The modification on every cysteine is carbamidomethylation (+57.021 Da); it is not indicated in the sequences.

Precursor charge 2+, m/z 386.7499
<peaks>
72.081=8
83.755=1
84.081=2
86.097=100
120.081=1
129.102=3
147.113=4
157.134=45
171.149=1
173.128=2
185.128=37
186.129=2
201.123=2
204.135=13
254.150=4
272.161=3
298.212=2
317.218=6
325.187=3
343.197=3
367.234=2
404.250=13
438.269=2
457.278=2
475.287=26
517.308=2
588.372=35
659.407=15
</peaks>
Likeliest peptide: LAIASIGK - 75%; else LALASIGK - 25%
Observed mass: 771.485 Da
Annotated peaks, taking the likeliest candidate: 147.113 -> y1 +K, 204.135 -> y2 +G, 317.218 -> y3 +I, 404.250 -> y4 +S, 475.287 -> y5 +A, 588.372 -> y6 +I, 659.407 -> y7 +A, 185.128 -> b2 +LA, 298.212 -> b3 +I, 129.102 -> y1-H2O, 457.278 -> y5-H2O, 438.269 -> b5-H2O, 157.134 -> a2, 173.128 -> int(SI-CO), 201.123 -> int(SI), 254.150 -> int(IAS-H2O), 272.161 -> int(IAS), 343.197 -> int(AIAS), 84.081 -> immonium K-NH3, 86.097 -> immonium L/I

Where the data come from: The analysed material came from Arabidopsis thaliana. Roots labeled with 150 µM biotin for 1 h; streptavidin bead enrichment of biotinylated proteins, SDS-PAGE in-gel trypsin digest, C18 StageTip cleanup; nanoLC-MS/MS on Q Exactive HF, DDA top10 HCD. Conditions of this sample: strain: Col-0; material: root; treatment: biotin 150 µM, 1 h; extract: streptavidin pull-down of biotinylated proteins. Protease: trypsin. These spectra were measured on Q Exactive HF. Charge deconvolution was applied to those fragments whose charge was readable.